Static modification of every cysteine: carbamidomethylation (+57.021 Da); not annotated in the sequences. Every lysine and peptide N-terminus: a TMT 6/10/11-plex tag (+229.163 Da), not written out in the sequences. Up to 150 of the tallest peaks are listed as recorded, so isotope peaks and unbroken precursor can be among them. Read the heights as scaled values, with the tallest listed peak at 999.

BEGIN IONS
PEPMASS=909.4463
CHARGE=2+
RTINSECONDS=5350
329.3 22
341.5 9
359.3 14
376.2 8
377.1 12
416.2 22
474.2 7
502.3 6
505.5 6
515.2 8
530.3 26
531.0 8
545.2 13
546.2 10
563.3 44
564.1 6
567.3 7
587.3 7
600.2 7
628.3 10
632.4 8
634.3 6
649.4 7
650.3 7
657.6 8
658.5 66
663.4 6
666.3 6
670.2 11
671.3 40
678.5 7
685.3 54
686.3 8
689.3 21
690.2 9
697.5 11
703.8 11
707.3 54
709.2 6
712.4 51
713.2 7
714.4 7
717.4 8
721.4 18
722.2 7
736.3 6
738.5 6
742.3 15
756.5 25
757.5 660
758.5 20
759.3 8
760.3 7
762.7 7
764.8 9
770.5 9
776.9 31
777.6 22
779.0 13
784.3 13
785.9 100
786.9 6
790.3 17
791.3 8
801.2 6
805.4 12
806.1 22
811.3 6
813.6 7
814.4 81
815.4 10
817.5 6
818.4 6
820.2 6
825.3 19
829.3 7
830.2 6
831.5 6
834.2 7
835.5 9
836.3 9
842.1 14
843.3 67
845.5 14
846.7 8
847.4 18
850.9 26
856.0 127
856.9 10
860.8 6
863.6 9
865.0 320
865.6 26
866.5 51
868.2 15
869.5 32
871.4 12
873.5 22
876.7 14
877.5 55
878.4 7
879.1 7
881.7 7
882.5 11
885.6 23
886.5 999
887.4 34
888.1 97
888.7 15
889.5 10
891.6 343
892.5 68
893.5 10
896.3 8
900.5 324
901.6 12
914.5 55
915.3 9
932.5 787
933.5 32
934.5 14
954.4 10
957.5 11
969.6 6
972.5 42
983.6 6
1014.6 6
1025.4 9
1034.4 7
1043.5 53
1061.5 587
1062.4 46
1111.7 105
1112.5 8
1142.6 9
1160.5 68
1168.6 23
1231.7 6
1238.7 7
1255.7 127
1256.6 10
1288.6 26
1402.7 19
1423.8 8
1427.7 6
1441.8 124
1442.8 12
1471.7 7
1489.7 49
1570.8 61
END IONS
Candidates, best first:
- VSNGAVEPQGSWEGTA - secure
Molecular formula: C75[13C]4H121N20[15N]O28
Error: -0.8 ppm
Matched intensity: 64%
Bond coverage: 11 of 15
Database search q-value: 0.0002
From protein: Protein GPR107 (Gpr107, Q8BUV8)
Position in protein: 536-551
Taxon: Mus musculus
Fragment annotation: 329.3 (b(1)) | 416.2 (b(2)) | 530.3 (b(3)) | 563.3 (y(5)) | 564.1 (y(5) 13C) | 658.5 (b(5)) | 689.3 (y(7)-H2O) | 690.2 (y(7)-H2O 13C) | 707.3 (y(7)) | 757.5 (b(6)) | 758.5 (b(6) 13C) | 869.5 (b(7)-NH3) | 886.5 (b(7)) | 887.4 (b(7) 13C) | 900.5 (precursor-H2O^2) | 914.5 (y(9)-H2O) | 915.3 (y(9)-H2O 13C) | 932.5 (y(9)) | 933.5 (y(9) 13C) | 1043.5 (y(10)-H2O) | 1061.5 (y(10)) | 1062.4 (y(10) 13C) | 1111.7 (b(9)) | 1112.5 (b(9) 13C) | 1160.5 (y(11)) | 1168.6 (b(10)) | 1255.7 (b(11)) | 1256.6 (b(11) 13C) | 1288.6 (y(13)) | 1441.8 (b(12)) | 1442.8 (b(12) 13C) | 1489.7 (y(15)) | 1570.8 (b(13))

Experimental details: The specimen is from Mus musculus. Biotinylated probe pulldowns from NIH3T3 cell lysates; on-bead reduction, alkylation and trypsin digestion; C18 stage-tip desalting; TMT6/TMT10 labelling or label-free; Orbitrap Eclipse with real-time search and Q Exactive HF. Recorded for this sample: strain: NIH3T3; material: cell lysate; extract: biotinylated 20(S)-hydroxycholesterol probe pulldown; method: TMT6plex labelling, real-time search. Digestion: trypsin. The technique used to fragment the peptides was CID. Expect fragment mass errors of up to 0.5 m/z.